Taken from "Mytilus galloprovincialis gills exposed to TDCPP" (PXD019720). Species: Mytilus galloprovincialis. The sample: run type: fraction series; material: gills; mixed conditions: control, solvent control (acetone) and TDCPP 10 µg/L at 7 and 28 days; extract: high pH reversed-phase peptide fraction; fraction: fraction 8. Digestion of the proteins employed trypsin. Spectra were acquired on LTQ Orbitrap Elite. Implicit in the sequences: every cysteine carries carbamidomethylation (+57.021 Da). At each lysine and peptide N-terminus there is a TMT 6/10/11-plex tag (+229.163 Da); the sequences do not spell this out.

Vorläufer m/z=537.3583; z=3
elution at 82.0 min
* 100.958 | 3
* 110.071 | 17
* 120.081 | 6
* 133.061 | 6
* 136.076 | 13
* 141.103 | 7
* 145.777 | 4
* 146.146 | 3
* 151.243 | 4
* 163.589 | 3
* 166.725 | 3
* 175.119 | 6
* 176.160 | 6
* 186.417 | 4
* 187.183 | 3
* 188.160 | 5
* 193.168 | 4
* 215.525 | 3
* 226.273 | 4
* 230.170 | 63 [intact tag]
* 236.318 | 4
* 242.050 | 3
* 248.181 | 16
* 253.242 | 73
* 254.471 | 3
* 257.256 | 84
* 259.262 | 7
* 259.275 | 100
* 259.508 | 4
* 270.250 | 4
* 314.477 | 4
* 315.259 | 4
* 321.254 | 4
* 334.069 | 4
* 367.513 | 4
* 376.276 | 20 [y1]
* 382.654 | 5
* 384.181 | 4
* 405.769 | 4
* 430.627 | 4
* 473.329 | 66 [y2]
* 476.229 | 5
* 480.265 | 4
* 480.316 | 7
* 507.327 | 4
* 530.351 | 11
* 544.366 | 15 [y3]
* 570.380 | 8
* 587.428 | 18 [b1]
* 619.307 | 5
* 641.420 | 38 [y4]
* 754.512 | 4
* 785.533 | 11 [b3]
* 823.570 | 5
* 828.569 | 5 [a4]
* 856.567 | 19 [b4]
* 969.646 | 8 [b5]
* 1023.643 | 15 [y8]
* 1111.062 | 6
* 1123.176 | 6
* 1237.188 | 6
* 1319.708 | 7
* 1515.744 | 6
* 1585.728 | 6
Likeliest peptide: KPTALPAPK, probability 0.99
PTMs: only the fixed ones
Chemical formula: C67[13C]12H135N14[15N]3O17
Calculated mass: 1609.0535 Da
Precursor mass error: -0.3 ppm
Explained intensity: 35%
Bond coverage: 7 of 8
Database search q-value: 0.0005
Taxon: Mytilus galloprovincialis
Order taken from the database: P2-T3